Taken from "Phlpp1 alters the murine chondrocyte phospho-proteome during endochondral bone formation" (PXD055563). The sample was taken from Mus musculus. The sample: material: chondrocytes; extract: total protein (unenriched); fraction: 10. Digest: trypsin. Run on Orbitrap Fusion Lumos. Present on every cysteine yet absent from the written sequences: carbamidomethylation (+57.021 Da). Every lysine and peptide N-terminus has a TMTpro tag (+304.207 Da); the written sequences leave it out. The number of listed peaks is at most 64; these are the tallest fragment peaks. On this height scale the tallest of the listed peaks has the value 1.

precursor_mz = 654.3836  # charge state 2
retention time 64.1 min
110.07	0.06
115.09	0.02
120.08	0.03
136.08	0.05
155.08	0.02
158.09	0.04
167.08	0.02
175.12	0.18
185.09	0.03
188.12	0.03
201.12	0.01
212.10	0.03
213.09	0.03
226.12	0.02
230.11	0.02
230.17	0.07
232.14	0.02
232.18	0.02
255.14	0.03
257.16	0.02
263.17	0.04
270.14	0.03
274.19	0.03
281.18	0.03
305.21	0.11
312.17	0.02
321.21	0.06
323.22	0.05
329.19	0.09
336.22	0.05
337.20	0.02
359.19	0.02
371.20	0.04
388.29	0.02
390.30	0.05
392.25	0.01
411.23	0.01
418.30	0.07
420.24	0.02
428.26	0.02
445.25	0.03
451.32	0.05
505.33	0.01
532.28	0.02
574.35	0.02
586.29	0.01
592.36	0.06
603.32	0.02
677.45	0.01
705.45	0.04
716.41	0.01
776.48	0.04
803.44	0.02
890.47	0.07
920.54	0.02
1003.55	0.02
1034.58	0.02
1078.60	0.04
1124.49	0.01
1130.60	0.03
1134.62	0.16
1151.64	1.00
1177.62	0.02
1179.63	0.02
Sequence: ISSLASGNVR (secure, 99%)
PTMs: only the fixed ones
Monoisotopic mass: 1306.7530 Da
Precursor error: -0.2 ppm
Matched intensity: 29%
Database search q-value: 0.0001
Source protein: Activity-dependent neuroprotector homeobox protein (Adnp, Q9Z103)
Protein positions: 287-296
Protein's organism: Mus musculus
Measured neutral mass: 1306.753 Da
Stretches of unproven order: none
Matched peaks: y1 +R (175.12); y2 +V (274.19); y4 +GN (445.25); y5 +S (532.28); y6 +A (603.32); y7 +L (716.41); y8 +S (803.44); y9 +S (890.47); b1 +I (418.30); b2 +S (505.33); b3 +S (592.36); b4 +L (705.45); b5 +A (776.48); b7 +SG (920.54); b8 +N (1034.58); y1-NH3 (158.09); y2-NH3 (257.16); y3-NH3 (371.20); y6-NH3 (586.29); b3-H2O (574.35); a1 (390.30); a4 (677.45); internal SSLA (359.19); tag ion (305.21)